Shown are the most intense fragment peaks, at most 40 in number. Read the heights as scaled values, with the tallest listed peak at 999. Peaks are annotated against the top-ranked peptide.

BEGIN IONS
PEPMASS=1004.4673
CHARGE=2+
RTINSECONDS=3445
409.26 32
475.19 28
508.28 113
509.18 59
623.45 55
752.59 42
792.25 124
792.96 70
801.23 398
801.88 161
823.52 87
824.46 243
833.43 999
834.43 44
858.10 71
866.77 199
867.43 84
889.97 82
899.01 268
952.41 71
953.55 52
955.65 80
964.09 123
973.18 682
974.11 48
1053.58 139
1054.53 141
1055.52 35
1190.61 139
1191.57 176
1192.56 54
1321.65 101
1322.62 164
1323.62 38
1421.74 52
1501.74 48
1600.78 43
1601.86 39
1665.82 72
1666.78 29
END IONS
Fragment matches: y3 +SFR 409.26; y4 +V 508.28; y5 +D 623.45; y6 +E 752.59; y7 +A 823.52; y8 +E 952.41; y9 +T 1053.58; y10 +H 1190.61; y11 +M 1321.65; b8 955.65; y8 M+1 953.55
First choice: VIM(ox)PMVMHTEAEDVSFR
Match probability: 0.75
Alternatives: VIMPM(ox)VMHTEAEDVSFR (prob. 0.20)
Observed mass: 2006.920 Da

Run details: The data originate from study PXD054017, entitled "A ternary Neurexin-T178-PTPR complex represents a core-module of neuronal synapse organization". The study's record names Mus musculus and Rattus norvegicus. Sample conditions: material: brain membrane fraction; treatment: affinity purification with anti-NRX3; method: Orbitrap Elite, CID top10. The protease here was trypsin. Fragmentation was carried out by CID. Low-resolution MS/MS; allow 0.5 m/z on fragment masses.